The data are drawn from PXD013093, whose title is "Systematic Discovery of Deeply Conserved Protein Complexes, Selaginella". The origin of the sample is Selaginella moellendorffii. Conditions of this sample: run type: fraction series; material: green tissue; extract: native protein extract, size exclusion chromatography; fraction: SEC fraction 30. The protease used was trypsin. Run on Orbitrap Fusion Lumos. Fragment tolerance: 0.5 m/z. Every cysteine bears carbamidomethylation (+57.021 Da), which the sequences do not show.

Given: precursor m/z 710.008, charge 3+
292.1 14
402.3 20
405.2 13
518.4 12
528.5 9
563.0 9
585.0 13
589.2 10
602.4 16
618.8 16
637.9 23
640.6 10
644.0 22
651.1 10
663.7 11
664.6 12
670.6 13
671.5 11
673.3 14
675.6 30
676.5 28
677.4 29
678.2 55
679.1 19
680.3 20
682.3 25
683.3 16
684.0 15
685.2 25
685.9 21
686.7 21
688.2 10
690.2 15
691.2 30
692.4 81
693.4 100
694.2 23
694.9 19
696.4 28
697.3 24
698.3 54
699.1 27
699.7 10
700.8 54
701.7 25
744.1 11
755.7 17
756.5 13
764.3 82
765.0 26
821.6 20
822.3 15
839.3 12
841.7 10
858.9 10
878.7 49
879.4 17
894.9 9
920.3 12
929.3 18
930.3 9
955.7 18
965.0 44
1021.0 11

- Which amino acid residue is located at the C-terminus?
  R = arginine.

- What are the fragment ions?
  y3 405.2; y4 518.4; b6 602.4; b12++ 663.7; b7-NH3 682.3; y13++ 764.3; y14++ 821.6; y15++ 878.7

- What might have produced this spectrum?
  VTATNDPCKPQNANVLDDR
Posterior probability: 99%

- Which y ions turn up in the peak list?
  y3, y4, y13, y14 and y15.